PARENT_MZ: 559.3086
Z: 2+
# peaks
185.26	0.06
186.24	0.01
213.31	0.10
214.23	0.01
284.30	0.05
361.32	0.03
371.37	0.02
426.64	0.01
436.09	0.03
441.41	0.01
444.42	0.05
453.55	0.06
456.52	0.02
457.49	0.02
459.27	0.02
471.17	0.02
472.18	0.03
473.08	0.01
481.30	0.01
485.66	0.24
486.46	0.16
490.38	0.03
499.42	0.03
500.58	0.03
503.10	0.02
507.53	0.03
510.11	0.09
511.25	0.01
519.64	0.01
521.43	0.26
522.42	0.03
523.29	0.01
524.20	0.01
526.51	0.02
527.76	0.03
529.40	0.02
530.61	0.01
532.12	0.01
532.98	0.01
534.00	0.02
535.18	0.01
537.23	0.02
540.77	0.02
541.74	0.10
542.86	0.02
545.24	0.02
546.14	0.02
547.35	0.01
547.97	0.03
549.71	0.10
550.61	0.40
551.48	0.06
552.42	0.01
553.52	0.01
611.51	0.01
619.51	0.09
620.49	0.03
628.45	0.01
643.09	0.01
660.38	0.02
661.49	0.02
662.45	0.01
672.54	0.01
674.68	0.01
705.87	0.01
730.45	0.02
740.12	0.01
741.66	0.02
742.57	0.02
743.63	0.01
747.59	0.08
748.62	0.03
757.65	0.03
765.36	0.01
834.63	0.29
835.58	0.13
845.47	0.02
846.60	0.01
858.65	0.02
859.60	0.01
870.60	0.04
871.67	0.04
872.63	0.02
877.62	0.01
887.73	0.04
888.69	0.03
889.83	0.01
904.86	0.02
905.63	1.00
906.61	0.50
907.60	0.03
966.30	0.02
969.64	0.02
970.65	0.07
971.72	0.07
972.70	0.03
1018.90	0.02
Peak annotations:
905.63: y8
906.61: y8 M+1
550.61: p-H2O^2
834.63: y7
835.58: y7 M+1
213.31: b2
619.51: y5
510.11: y9^2
747.59: y6
971.72: b9
185.26: a2
284.30: b3
620.49: y5 M+1
361.32: y3
757.65: b7
499.42: b5
972.70: b9 M+1
748.62: y6 M+1
490.38: y4
371.37: b4
Sequences that fit:
- VLASQEETLK (confidence 99%)
Modified residues: none
Formula: C48H84N12O18
Calculated mass: 1116.6027 Da
Explained intensity: 57%
Cleavages seen: 8 of 9
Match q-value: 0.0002
Protein: Uncharacterized protein (SELMODRAFT_425597, D8STM0)
Position in protein: 716-725
Protein's organism: Selaginella moellendorffii
Precursor neutral mass: 1116.603 Da

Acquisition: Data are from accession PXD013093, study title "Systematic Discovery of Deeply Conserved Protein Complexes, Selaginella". Origin (species): Selaginella moellendorffii. Experimental condition: run type: fraction series; material: green tissue; extract: native protein extract, size exclusion chromatography; fraction: SEC fraction 06. The sample was digested using trypsin. Source instrument: Orbitrap Fusion Lumos. Fragment masses are of low resolution, good to about 0.5 m/z.